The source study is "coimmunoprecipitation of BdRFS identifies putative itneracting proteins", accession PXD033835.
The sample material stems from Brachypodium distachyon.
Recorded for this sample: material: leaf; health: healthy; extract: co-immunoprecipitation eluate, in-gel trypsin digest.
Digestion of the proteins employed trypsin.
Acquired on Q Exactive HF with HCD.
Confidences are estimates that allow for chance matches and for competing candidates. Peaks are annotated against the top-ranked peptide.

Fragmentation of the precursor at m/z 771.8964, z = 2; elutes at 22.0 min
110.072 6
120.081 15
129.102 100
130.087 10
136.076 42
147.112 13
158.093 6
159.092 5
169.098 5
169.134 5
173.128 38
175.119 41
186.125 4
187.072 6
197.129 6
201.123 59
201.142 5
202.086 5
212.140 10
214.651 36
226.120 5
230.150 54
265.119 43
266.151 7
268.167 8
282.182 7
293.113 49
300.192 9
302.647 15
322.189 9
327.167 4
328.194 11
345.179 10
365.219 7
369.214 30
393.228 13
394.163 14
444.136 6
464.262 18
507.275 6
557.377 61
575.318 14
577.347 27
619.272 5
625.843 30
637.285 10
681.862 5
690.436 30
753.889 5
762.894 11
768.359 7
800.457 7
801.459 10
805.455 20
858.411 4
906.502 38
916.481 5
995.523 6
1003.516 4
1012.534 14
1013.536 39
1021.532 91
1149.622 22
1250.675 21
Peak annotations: 175.119 y1; 322.189 y2; 393.228 y3; 464.262 y4; 577.347 y5; 690.436 y6; 805.455 y7; 906.502 y8; 1021.532 y9; 1149.622 y10; 575.318 y10++; 1250.675 y11; 625.843 y11++; 293.113 b2; 394.163 b3; 637.285 b5; 158.093 y1-NH3; 1003.516 y9-H2O; 619.272 b5-H2O; 265.119 a2; 762.894 precursor-H2O++; 212.140 internal TK-H2O; 230.150 internal TK; 327.167 internal TKD-H2O; 345.179 internal TKD; 120.081 imm. F; 136.076 imm. Y
Likeliest peptide: YETKDTDILAAFR
Certainty: 0.99
Molecular formula: C69H107N17O23
Calculated monoisotopic mass: 1541.7726 Da
Mass error: +3.7 ppm
Precursor neutral mass: 1541.778 Da
Order not fixed by the main ion series: Y1-E2